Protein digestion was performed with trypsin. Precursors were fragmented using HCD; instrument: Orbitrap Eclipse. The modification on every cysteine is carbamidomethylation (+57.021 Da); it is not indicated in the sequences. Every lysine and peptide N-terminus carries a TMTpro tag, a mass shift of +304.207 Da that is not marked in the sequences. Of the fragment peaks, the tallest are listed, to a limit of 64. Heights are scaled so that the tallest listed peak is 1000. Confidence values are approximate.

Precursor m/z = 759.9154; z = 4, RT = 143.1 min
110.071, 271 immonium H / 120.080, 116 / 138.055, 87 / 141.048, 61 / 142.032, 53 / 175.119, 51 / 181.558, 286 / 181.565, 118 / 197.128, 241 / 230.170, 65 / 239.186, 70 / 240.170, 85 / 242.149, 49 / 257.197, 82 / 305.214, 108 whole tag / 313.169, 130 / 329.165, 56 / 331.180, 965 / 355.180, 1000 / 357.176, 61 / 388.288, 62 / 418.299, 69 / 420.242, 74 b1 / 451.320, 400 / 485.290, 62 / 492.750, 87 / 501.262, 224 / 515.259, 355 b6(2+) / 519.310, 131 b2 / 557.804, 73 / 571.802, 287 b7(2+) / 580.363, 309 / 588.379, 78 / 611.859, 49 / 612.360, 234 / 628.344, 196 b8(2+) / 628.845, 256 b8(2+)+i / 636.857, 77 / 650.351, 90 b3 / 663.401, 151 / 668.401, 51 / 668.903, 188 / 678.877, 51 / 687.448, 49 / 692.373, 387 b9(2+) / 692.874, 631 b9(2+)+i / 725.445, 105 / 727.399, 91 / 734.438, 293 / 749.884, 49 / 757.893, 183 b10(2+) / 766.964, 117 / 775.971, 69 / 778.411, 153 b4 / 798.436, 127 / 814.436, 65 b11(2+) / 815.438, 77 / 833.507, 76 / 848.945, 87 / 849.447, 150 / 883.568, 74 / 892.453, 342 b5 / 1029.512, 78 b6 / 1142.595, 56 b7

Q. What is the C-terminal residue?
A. It is serine (S).

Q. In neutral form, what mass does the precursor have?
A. A neutral mass of 3035.632 Da follows from (m/z − 1.00728) × 4.

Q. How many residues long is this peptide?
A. Peptide length = 21 residues.

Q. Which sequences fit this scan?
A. DVMQNHLLQMLCLVAMEKPAS [strong, 90%]

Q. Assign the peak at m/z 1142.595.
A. m/z 1142.595 is assigned as b7, that is, the first 7 residues (DVMQNHL), charge 1+.

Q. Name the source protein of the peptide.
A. Glucose-6-phosphate 1-dehydrogenase (G6PD, P11413), residues 258 to 278.